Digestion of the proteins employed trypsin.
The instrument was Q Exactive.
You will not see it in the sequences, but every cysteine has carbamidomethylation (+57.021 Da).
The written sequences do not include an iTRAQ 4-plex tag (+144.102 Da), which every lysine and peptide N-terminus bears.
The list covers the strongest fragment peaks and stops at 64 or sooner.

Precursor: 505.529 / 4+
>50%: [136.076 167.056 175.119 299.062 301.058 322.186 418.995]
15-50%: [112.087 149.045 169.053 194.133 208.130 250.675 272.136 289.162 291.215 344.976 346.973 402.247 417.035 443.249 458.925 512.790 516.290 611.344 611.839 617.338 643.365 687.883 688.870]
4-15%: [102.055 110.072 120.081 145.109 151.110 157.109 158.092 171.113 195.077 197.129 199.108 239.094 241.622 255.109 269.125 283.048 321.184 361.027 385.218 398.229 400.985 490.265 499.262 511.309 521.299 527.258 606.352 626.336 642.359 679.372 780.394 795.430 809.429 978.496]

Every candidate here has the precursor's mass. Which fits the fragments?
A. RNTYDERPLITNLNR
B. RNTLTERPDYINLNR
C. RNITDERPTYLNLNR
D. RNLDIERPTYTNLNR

Option D. Matched b and y fragment ions: 9 for A, 7 for B, 7 for C and 15 for D.

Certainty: 0.99
Ion assignments: 136.076 (imm(Y)) | 322.186 (b4(2+)) | 175.119 (y1) | 402.247 (y3) | 112.087 (imm(R-NH3)) | 643.365 (b4) | 512.790 (b7-NH3(2+)) | 617.338 (y5) | 516.290 (y4) | 688.870 (y11(2+)) | 289.162 (y2) | 272.136 (y2-NH3) | 611.839 (b9-NH3(2+)) | 208.130 (b2(2+)) | 611.344 (b9-H2O(2+)) | 443.249 (b6(2+)) | 809.429 (b12(2+)) | 145.109 (whole tag) | 151.110 (b1(2+)) | 521.299 (b7(2+)) | 398.229 (b2-NH3) | 171.113 (int(PT-CO)) | 626.336 (b4-NH3) | 102.055 (imm(E)) | 199.108 (int(PT)) | 385.218 (y3-NH3) | 978.496 (y8) | 499.262 (y4-NH3) | 780.394 (y6) | 511.309 (b3-NH3) | 158.092 (y1-NH3) | 157.109 (y1-H2O)